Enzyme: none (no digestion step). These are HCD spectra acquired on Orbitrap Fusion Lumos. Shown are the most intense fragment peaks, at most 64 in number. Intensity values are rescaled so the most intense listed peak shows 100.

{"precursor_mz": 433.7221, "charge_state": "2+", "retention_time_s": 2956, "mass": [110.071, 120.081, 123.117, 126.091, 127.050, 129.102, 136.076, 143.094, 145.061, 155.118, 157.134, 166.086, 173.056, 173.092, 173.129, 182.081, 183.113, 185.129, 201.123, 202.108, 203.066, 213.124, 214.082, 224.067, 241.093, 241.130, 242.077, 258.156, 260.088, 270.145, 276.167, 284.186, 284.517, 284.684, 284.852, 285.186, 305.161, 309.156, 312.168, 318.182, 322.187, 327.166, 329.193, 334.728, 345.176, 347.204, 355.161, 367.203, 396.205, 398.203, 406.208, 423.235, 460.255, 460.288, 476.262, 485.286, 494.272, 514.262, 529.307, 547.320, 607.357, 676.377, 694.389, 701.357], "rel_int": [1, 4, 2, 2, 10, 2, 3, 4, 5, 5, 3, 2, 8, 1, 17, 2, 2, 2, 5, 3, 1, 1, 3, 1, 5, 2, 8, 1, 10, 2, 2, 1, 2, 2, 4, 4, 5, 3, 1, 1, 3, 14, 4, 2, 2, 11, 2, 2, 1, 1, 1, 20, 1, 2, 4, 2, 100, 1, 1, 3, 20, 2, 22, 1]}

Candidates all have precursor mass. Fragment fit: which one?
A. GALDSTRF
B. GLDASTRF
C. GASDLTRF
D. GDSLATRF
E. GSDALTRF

Answer: D

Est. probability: 99%
Explained peaks:
- immonium F, 120.081
- a2, 145.061
- internal LA-CO, 157.134
- y1, 166.086
- b2, 173.056
- internal AT, 173.092
- internal SL-CO, 173.129
- internal SL-H2O, 183.113
- internal LA, 185.129
- internal SL, 201.123
- internal DS, 203.066
- b3-H2O, 242.077
- internal TR, 258.156
- b3, 260.088
- y2-NH3, 305.161
- y2, 322.187
- internal ATR, 329.193
- b4-H2O, 355.161
- y7-H2O++, 396.205
- y3-NH3, 406.208
- y3, 423.235
- y4-H2O, 476.262
- y4, 494.272
- y5, 607.357
- y6-H2O, 676.377
- y6, 694.389
- b7, 701.357